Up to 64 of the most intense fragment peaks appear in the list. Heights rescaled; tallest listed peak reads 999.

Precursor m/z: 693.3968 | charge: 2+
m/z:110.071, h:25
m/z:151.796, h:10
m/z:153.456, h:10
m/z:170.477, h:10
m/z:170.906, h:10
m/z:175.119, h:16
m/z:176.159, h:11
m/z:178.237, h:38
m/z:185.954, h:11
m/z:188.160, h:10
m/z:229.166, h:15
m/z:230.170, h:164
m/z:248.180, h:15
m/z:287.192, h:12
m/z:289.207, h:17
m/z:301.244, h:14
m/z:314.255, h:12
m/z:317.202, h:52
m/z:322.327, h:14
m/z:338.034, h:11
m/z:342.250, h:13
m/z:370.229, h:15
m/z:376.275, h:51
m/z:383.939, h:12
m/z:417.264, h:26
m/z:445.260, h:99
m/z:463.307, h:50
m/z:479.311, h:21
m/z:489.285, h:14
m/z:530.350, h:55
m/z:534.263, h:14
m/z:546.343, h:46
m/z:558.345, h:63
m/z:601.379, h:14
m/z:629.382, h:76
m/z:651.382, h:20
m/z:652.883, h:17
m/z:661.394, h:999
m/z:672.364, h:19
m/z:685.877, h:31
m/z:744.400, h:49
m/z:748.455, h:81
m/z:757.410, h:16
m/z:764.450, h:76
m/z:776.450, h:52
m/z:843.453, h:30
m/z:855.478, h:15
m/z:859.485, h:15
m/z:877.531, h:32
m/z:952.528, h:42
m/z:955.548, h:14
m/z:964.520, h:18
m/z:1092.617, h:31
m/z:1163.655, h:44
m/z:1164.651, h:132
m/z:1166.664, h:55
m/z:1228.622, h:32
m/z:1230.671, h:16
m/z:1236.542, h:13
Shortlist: {"(tmt)-SQIAFM(ox)SK(tmt)": "secure, 99%"}
Modified residues: a TMT 6/10/11-plex tag on the N-terminus, oxidation on M6 and a TMT 6/10/11-plex tag on K8 | Formula: C56[13C]8H106N12[15N]2O17S | Error: +0.0 ppm | Matched intensity: 68% | Precursor neutral mass: 1384.779 Da
Fragment assignments:
  230.170 cleaved tag
  289.207 a1
  317.202 b1
  376.275 y1
  417.264 a2
  445.260 b2
  463.307 y2
  530.350 a3
  546.343 y3-CH4SO
  558.345 b3
  629.382 b4
  661.394 prec-CH4SO^2
  748.455 a5
  757.410 y4
  764.450 y5-CH4SO
  776.450 b5
  859.485 b6-CH4SO
  877.531 y6-CH4SO

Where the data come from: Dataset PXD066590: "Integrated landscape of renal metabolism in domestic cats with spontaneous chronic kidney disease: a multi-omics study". Sample species: Felis catus. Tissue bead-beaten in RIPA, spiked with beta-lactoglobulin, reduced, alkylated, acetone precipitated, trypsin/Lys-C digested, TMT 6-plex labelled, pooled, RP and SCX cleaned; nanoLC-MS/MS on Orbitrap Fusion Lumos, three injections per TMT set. The sample: material: kidney cortex. Protease for the digest: trypsin. These spectra were measured on Orbitrap Fusion Lumos.